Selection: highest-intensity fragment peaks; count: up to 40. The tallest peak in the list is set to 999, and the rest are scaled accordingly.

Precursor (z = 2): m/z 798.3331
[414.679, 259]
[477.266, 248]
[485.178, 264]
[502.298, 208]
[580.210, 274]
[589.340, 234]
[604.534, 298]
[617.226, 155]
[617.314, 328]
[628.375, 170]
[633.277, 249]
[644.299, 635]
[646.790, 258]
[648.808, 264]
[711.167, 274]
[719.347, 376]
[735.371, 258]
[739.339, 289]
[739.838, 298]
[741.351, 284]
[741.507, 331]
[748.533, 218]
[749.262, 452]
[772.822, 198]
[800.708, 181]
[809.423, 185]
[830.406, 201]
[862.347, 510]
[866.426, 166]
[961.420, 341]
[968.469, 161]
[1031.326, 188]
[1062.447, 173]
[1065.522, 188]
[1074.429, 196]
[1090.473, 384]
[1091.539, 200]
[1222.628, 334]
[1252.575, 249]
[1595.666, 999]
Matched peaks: y10^2 at 646.790, y5 at 749.262, y6 at 862.347, y7 at 961.420, y8 at 1090.473, precursor at 1595.666
Potential peptides:
1. TDSTTEVIY[Phospho]EAMR | 0.90
Modifications: phosphorylation on Y9; Calculated mass: 1594.6586 Da; Intensity explained: 26%; Bond coverage: 5 of 12; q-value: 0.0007; Protein's organism: Homo sapiens; Precursor neutral mass: 1594.652 Da

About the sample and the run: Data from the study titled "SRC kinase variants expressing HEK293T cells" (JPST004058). Sample: Homo sapiens. Experimental condition: strain: HEK293T; material: cell lysate; extract: TiO2 phosphopeptide enrichment. The proteins were cleaved with trypsin.